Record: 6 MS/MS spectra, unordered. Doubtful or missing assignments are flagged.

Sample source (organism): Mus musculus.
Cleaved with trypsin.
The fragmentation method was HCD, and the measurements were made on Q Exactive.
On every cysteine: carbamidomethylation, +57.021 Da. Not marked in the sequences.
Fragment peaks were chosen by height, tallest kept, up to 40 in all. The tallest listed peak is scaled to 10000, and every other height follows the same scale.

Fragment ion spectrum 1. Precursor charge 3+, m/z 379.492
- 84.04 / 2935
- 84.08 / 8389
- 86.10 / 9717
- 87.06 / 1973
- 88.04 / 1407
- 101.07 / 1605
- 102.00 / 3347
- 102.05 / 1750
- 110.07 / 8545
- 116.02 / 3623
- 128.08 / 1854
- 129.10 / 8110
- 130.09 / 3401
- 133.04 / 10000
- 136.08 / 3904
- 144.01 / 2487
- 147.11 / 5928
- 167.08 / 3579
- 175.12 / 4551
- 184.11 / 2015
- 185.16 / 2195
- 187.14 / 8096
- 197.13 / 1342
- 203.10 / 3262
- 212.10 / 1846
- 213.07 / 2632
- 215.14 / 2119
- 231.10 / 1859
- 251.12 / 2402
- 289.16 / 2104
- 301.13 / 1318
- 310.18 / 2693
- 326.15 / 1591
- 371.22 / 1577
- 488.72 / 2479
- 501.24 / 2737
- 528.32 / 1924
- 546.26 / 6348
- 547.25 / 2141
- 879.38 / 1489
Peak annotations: 147.11 y1 +K, 310.18 y2 +Y, 879.38 y7, 488.72 y8 2+ +P, 326.15 y8 3+, 129.10 y1-H2O, 130.09 y1-NH3, 133.04 a1, 84.08 immonium K-NH3, 87.06 immonium N, 110.07 immonium H, 136.08 immonium Y
Ranking:
#1 CPNCGTHYK, 0.99
Formula: C46H69N15O15S2
Matched intensity: 41%
Order not shown by the fragments: N3-H7

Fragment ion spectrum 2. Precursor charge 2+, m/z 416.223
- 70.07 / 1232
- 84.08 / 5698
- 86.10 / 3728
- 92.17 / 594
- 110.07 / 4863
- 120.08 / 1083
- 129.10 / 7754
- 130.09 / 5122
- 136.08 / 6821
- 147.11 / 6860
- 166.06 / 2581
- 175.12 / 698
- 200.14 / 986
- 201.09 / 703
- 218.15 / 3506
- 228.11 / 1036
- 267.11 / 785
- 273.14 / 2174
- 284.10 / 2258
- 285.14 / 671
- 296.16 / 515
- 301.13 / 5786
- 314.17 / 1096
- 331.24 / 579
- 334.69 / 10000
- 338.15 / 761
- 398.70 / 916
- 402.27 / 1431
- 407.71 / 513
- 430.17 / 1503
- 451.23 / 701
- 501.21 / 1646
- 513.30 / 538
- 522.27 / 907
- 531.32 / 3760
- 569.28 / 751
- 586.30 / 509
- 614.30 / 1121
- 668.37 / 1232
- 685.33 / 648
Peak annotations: 147.11 y1 +K, 218.15 y2 +A, 331.24 y3 +L, 402.27 y4 +A, 531.32 y5 +E, 668.37 y6 +H, 334.69 y6 2+, 301.13 b2 +YH, 430.17 b3 +E, 501.21 b4 +A, 614.30 b5 +L, 685.33 b6 +A, 129.10 y1-H2O, 130.09 y1-NH3, 200.14 y2-H2O, 513.30 y5-H2O, 273.14 a2, 586.30 a5, 407.71 precursor-NH3 2+, 201.09 int EA, 267.11 int HE, 296.16 int EAL-H2O, 314.17 int EAL, 338.15 int HEA, 451.23 int HEAL, 84.08 immonium K-NH3, 86.10 immonium L/I, 110.07 immonium H, 136.08 immonium Y
Ranking:
#1 YHEALAK, 0.99
Formula: C38H58N10O11
Matched intensity: 86%
Order not shown by the fragments: none

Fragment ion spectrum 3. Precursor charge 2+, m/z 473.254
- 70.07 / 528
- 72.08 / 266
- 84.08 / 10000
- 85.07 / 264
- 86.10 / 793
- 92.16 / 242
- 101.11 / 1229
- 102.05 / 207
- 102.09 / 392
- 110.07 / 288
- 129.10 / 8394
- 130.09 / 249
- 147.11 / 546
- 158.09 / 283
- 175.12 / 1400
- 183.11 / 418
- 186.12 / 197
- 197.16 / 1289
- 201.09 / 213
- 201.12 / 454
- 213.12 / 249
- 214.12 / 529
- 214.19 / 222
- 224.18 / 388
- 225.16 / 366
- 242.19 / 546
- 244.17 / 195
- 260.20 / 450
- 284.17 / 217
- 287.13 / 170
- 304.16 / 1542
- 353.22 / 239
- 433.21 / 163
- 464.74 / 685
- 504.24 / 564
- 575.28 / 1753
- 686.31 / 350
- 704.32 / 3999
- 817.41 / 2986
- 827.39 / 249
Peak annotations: 175.12 y1 +R, 304.16 y2 +E, 433.21 y3 +E, 504.24 y4 +A, 575.28 y5 +A, 704.32 y6 +E, 817.41 y7 +L, 242.19 b2 +KL, 158.09 y1-NH3, 287.13 y2-NH3, 686.31 y6-H2O, 224.18 b2-H2O, 225.16 b2-NH3, 353.22 b3-H2O, 213.12 b4-NH3 2+, 101.11 a1, 214.19 a2, 464.74 precursor-NH3 2+, 201.09 int EA, 84.08 immonium K-NH3, 86.10 immonium L/I, 102.05 immonium E
Ranking:
#1 KLEAAEER, 0.99
Formula: C39H68N12O15
Matched intensity: 65%
Order not shown by the fragments: none

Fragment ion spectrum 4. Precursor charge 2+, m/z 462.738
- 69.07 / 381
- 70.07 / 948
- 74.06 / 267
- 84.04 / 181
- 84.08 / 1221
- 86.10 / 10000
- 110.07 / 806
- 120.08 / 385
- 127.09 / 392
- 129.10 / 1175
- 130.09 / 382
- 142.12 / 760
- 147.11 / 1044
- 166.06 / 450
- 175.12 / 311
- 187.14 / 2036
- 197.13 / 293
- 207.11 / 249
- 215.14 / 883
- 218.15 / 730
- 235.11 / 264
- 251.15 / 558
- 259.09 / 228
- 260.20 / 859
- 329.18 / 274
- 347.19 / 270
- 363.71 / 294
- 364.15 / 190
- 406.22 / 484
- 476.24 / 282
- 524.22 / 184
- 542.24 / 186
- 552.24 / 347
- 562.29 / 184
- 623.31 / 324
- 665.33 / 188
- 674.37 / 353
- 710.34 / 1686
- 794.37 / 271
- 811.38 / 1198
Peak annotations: 147.11 y1 +K, 218.15 y2 +A, 347.19 y3 +E, 476.24 y4 +E, 623.31 y5 +F, 710.34 y6 +S, 811.38 y7 +T, 215.14 b2 +IT, 129.10 y1-H2O, 130.09 y1-NH3, 329.18 y3-H2O, 197.13 b2-H2O, 187.14 a2, 207.11 int SF-CO, 235.11 int SF, 259.09 int EE, 364.15 int SFE, 74.06 immonium T, 84.04 immonium E-H2O, 84.08 immonium K-NH3, 86.10 immonium L/I, 120.08 immonium F
Ranking:
#1 ITSFEEAK, 0.99
Formula: C41H65N9O15
Matched intensity: 75%
Order not shown by the fragments: none

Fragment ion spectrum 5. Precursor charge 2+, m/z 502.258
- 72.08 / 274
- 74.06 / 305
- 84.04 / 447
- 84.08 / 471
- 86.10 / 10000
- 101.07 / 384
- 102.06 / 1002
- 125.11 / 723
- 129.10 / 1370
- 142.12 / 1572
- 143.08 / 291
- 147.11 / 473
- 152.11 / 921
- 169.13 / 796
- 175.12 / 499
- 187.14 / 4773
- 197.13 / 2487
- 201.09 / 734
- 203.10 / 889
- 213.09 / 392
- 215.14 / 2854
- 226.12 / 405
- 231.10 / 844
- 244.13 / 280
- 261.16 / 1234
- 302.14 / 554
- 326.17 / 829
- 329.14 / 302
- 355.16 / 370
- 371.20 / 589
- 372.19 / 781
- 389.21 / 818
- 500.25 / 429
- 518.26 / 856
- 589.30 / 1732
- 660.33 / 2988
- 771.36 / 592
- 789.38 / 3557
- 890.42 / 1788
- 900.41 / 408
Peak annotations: 147.11 y1 +K, 261.16 y2 +N, 389.21 y3 +Q, 518.26 y4 +E, 589.30 y5 +A, 660.33 y6 +A, 789.38 y7 +E, 890.42 y8 +T, 215.14 b2 +LT, 129.10 y1-H2O, 244.13 y2-NH3, 372.19 y3-NH3, 500.25 y4-H2O, 771.36 y7-H2O, 197.13 b2-H2O, 326.17 b3-H2O, 187.14 a2, 143.08 int AA, 201.09 int EA, 203.10 int TE-CO, 213.09 int TE-H2O, 231.10 int TE, 302.14 int TEA, 329.14 int AEQ, 74.06 immonium T, 84.04 immonium E-H2O, 84.08 immonium K-NH3, 86.10 immonium L/I, 101.07 immonium Q, 102.06 immonium E
Ranking:
#1 LTEAAEQNK, 0.99
Formula: C41H70N12O17
Matched intensity: 87%
Order not shown by the fragments: none

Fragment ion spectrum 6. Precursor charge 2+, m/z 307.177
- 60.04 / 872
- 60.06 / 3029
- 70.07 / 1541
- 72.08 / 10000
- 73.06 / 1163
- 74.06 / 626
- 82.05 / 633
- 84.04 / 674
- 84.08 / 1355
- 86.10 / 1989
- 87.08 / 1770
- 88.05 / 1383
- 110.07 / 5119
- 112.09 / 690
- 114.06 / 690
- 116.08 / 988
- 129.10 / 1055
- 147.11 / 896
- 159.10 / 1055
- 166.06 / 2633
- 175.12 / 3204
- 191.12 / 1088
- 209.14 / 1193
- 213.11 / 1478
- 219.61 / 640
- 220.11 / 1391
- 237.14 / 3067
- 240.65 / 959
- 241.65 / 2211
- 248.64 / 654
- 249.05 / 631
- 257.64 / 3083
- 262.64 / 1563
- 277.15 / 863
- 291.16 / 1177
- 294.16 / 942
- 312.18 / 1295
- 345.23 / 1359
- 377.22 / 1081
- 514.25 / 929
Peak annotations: no assignments
Ranking: unknown